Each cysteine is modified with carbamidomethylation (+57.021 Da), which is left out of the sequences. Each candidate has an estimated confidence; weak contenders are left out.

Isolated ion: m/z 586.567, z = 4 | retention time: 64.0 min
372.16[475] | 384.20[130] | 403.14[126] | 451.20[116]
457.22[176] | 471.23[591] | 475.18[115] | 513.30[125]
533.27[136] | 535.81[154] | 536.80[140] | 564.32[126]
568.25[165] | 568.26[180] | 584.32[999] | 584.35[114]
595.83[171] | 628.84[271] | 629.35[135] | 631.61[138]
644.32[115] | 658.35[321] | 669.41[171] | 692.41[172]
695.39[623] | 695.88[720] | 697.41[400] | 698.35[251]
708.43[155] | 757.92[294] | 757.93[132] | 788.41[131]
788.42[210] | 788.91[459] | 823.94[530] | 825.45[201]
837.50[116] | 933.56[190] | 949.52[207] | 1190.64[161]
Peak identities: 457.22 = y4, 698.35 = y6 +IQ, 695.39 = y12^2, 788.42 = y14^2 +GE, 823.94 = y15^2 +A, 372.16 = b3 +SHF, 471.23 = b4 +V, 584.32 = b5 +L, 697.41 = b6 +I, 825.45 = b8 +AG, 568.25 = y5-17, 669.41 = a6, 384.20 = internal-HFV, 692.41 = internal-PLREPV, 695.88 = y12^2 isotope
Peptide matches:
- SHFVLIAGEPLREPVIQHGPF | 0.90
Formula: C110H167N29O28
Intensity explained: 57%
Protein match: Pirin (PIR, O00625)
Organism: Homo sapiens
Measured neutral mass: 2342.239 Da
Order not shown by the fragments: S1-F3, P10-V15, I16-Q17, H18-F21

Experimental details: The biological material was derived from Homo sapiens. The sample: material: esophagogastric junction tissue. The proteins were cleaved with trypsin. Measured on autoflex.